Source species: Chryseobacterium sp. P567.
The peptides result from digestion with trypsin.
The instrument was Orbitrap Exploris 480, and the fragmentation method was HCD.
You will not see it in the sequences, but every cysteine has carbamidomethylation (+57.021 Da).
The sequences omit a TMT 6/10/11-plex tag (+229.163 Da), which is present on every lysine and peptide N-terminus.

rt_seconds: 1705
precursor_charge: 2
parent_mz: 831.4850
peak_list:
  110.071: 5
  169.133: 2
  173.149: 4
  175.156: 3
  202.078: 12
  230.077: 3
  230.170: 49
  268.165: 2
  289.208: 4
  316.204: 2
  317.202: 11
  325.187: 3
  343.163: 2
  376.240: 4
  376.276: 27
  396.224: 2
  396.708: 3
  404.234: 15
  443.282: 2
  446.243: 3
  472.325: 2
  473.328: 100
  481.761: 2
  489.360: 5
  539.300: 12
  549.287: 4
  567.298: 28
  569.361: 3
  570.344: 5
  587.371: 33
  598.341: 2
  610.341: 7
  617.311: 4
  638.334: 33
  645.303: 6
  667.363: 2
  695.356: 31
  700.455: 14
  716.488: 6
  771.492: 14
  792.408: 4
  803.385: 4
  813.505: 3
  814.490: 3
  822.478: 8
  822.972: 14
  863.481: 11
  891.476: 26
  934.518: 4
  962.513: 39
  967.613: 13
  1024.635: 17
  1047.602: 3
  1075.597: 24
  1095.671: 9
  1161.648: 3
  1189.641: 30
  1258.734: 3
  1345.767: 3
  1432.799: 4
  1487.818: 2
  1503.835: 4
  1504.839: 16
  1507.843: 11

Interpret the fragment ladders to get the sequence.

The precursor's neutral mass is 1660.955 Da, given m/z 831.4850 and charge 2+.

y fragments, read from the C-terminus, starting with one water and one proton (19.018):
y1 376.276: +357.258 = K(+229.16)
y2 473.328: +97.052 = P
y3 587.371: +114.043 = N
y4 700.455: +113.084 = L/I
y5 771.492: +71.037 = A
y7 967.613: +196.121 = maybe P + V; order not shown
y8 1024.635: +57.022 = G
y9 1095.671: +71.036 = A
y10 1258.734: +163.063 = Y
y11 1345.767: +87.033 = S
Going from the last y ion to the whole peptide (MH+): 316.20 = S with the terminal +229.16

b series, reading in from the N-terminus, initial value a proton (1.007):
b1 317.202: +316.195 = S with the terminal +229.16
b2 404.234: +87.032 = S
b3 567.298: +163.064 = Y
b4 638.334: +71.036 = A
b5 695.356: +57.022 = G
b6 792.408: +97.052 = P
b7 891.476: +99.068 = V
b8 962.513: +71.037 = A
b9 1075.597: +113.084 = L/I
b10 1189.641: +114.044 = N
From the last b ion to the whole peptide (MH+, less water): 454.31 = maybe K(+229.16) + P; order not shown

Record: peptide SSYAGPVAINPK, matched; mass 1660.955 Da, calculated. Caveat: nothing in these steps tells L from I.

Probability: 0.99
Peaks accounted for: 230.170 cleaved tag, 268.165 internal PVA, 289.208 a1, 317.202 b1, 325.187 internal INP, 376.240 a2, 376.276 y1, 396.224 internal AINP, 404.234 b2, 473.328 y2, 539.300 a3, 549.287 b3-H2O, 567.298 b3, 569.361 y3-H2O, 570.344 y3-NH3, 587.371 y3, 610.341 a4, 638.334 b4, 667.363 a5, 695.356 b5, 700.455 y4, 771.492 y5, 792.408 b6, 822.478 p-H2O^2, 822.972 p-NH3^2, 863.481 a7, 891.476 b7, 934.518 a8, 962.513 b8, 967.613 y7, 1024.635 y8, 1047.602 a9, 1075.597 b9, 1095.671 y9, 1161.648 a10, 1189.641 b10, 1258.734 y10, 1345.767 y11